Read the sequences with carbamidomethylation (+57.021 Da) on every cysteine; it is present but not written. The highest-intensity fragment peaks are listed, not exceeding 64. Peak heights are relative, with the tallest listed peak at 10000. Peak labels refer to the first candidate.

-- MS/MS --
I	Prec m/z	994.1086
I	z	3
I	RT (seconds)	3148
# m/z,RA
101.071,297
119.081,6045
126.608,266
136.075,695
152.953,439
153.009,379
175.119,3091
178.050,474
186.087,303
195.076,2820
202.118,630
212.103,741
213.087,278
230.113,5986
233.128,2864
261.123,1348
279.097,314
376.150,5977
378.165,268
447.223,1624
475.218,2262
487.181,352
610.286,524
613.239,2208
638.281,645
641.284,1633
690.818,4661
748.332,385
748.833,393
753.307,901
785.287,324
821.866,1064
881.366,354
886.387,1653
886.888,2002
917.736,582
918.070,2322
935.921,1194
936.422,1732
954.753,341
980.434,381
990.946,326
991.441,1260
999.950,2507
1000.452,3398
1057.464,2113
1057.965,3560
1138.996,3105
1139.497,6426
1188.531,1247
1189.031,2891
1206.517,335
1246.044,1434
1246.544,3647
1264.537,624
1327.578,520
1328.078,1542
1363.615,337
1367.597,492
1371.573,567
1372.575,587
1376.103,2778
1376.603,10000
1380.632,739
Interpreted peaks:
1139.50,y(19)++ iso1
230.11,b(2)+
376.15,int(PYD)
690.82,y(12)++
1246.54,y(21)++ iso1
1057.97,y(18)++ iso1
1000.45,y(17)++ iso1
1139.00,y(19)++
175.12,y(1)+
1189.03,y(20)++ iso1
1376.10,y(23)++
999.95,y(17)++
475.22,int(PYDV)
613.24,y(4)+
1057.46,y(18)++
886.89,y(15)++ iso1
936.42,y(16)++ iso1
886.39,y(15)++
641.28,y(11)++
1328.08,y(22)++ iso1
1246.04,y(21)++
991.44,y(17)-NH3++
1188.53,y(20)++
935.92,y(16)++
821.87,y(14)++
753.31,int(PYDVYD)
212.10,b(2)-H2O+
1380.63,y(12)+
136.08,imm Y
638.28,int(PYDVY)
202.12,a(2)+
917.74,y(23)+++
1327.58,y(22)++
1367.60,y(23)-NH3++
748.83,y(13)++ iso1
748.33,y(13)++
1363.62,y(12)-NH3+
990.95,y(17)-H2O++
785.29,y(6)+
101.07,imm Q
213.09,b(2)-NH3+
378.17,int(YDV)
Call: TQPYDVYDQVEFDVPVGSRGDCYDR (prob. 0.99)
Modifications: only the fixed ones | Monoisotopic mass: 2979.2981 Da | Bonds covered: 16 of 24 | Protein: NADH dehydrogenase [ubiquinone] iron-sulfur protein 2, mitochondrial (NDUFS2, O75306) | Residues: 305-329 | Measured neutral mass: 2979.304 Da | Residues the ladder does not order: T1-Q2, P15-R19, G20-D21, C22-D24

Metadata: Origin (species): Homo sapiens. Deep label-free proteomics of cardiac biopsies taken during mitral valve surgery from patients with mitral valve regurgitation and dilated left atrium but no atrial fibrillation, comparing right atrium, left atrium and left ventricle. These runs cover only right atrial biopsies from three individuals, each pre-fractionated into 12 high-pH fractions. Conditions of this sample: material: right atrium biopsy; clinical group: mitral valve regurgitation; fraction: 4. Cleavage enzyme: trypsin. Instrument: Q Exactive (fragmentation by HCD).